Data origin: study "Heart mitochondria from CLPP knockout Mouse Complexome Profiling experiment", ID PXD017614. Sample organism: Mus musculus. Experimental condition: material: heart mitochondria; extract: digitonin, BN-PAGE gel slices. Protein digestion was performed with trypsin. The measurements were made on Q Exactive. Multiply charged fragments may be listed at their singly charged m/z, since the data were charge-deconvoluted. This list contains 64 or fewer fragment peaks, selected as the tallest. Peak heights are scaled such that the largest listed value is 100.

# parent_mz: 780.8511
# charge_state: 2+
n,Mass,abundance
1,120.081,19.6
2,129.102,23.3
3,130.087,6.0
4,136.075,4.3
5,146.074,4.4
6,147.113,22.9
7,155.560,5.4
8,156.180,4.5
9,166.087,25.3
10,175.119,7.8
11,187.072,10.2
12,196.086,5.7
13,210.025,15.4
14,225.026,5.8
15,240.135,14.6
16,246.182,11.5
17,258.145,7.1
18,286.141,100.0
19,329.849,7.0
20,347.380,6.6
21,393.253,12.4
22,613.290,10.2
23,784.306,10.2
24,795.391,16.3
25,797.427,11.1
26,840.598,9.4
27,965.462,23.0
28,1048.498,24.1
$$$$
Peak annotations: 147.113 y(1) +K | 246.182 y(2) +V | 393.253 y(3) +F | 795.391 y(7) | 187.072 b(2) +AD | 286.141 b(3) +V | 129.102 y(1)-H2O | 130.087 y(1)-NH3 | 965.462 y(9)-CH4SO | 258.145 a(3) | 120.081 Imm-F
Candidates:
  ADVVM[Oxidation]SM[Oxidation]ATDDFVK 0.90
PTMs: oxidation on M5 and oxidation on M7
Calculated monoisotopic mass: 1559.6847 Da
Error: +1.9 ppm
Share of listed intensity explained: 59%
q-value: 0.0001
Source protein: Hydroxysteroid dehydrogenase-like protein 2 (Hsdl2, Q2TPA8)
Protein positions: 437-450
Organism: Mus musculus
Residues whose order the peaks leave open: A1-D2, V4-M7, A8-D11